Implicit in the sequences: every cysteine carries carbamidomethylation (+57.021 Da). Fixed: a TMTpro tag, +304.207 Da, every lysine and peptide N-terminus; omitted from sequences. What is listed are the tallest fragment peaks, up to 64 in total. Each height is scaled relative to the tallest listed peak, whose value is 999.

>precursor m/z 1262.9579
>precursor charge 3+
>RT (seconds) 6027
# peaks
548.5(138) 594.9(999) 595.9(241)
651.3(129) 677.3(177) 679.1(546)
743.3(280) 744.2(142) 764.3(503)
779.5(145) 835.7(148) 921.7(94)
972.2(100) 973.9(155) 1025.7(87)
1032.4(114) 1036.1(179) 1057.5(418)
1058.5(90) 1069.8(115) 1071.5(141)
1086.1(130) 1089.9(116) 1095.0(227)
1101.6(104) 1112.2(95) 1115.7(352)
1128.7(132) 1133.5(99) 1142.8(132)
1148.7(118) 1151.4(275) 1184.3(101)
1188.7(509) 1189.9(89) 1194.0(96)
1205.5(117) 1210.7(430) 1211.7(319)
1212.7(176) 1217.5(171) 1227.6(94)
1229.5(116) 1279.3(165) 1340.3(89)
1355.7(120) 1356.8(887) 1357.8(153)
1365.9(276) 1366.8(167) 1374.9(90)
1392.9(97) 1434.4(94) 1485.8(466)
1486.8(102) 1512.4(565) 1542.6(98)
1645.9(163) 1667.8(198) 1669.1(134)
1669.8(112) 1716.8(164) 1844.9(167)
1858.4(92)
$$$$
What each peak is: 594.9 y9 2+, 1356.8 y11, 1512.4 y29 2+, 679.1 y11 2+, 1188.7 y9, 764.3 b5, 1485.8 y12, 1057.5 b8, 1365.9 y26 2+, 1151.4 b22 2+, 1095.0 b21 2+, 1036.1 y19 2+, 677.3 b4, 1844.9 b17, 1716.8 b15, 1645.9 b14, 1357.8 y11 isotope, 835.7 y14 2+, 779.5 y5, 1071.5 y20 2+, 1669.1 b33 2+, 1086.1 b21-H2O 2+, 651.3 y3, 1229.5 b10 or y23 2+, 1669.8 y14, 1486.8 y12 isotope, 972.2 y17 2+, 921.7 y16 2+, 1058.5 b8 isotope
Peptide matches:
- GEGESPPVN[+0.9840]GTDEAAGATGDAIEPAPPSQGAEAK 75%
- other 25%
Neutral mass: 3785.852 Da

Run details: The origin of the sample is Homo sapiens. Sample details: strain: HEK293A; material: cells; extract: streptavidin pulldown of biotinylated proteins; multiplexed conditions: Galphaq(Q209L)-TurboID, Galphaq(wild type)-TurboID, TurboID-CaaX control. Peptides were produced with trypsin as the protease. Measured on Orbitrap Fusion (CID). Fragments were measured at unit resolution, so match them within 0.5 m/z.